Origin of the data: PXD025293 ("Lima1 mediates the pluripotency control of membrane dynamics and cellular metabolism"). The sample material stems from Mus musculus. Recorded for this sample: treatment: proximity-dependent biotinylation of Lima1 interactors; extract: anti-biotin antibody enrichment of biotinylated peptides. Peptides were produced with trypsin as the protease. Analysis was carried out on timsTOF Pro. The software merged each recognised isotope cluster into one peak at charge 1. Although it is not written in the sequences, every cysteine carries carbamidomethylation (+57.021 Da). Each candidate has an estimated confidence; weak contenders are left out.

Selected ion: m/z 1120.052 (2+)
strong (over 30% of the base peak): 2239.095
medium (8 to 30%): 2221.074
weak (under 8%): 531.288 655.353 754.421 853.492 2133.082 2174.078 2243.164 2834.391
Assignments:
531.288 y5
655.353 b5
754.421 b6 +V
853.492 b7 +V
2239.095 precursor
Peptide candidates:
1. QWVQLVVWSCGDHLPTASR (confidence 60%)